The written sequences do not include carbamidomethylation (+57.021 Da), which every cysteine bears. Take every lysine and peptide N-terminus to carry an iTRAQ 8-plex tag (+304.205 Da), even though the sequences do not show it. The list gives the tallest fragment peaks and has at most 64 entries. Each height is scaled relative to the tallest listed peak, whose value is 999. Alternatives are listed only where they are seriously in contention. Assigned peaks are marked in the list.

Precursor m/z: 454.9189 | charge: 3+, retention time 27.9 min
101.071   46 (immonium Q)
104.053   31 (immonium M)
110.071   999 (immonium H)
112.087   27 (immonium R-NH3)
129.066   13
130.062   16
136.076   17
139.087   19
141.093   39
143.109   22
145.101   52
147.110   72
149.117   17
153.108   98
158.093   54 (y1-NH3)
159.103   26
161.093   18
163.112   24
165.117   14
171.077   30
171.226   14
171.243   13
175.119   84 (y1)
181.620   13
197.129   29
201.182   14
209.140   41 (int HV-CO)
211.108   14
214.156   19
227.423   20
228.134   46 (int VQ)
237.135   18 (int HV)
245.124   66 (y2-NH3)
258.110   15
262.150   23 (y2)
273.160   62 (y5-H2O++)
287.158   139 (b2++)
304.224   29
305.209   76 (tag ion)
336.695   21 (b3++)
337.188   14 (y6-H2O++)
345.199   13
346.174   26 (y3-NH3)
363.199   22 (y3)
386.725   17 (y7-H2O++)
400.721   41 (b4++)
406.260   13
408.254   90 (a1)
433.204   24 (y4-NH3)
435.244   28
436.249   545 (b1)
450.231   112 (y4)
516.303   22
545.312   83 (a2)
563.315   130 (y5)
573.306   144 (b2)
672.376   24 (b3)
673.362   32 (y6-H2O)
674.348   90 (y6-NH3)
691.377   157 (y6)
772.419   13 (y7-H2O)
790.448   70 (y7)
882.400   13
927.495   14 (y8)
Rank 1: MHVQLSTSR
Confidence: 99%
Not ruled out: -
Modifications: only the fixed ones | Formula: C50[13C]7H99N18[15N]O17S | Calculated monoisotopic mass: 1361.7392 Da | Mass error: -3.2 ppm | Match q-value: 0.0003 | Observed mass: 1361.735 Da | Stretches of unproven order: none

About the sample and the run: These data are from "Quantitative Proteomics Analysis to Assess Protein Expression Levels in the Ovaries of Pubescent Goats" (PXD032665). The sample analysed here came from Capra hircus. Sample details: strain: Anhui white goat; material: ovary; itraq mix: prepubertal and pubertal ovaries. The proteins had been digested by trypsin. Instrument used: Q Exactive HF.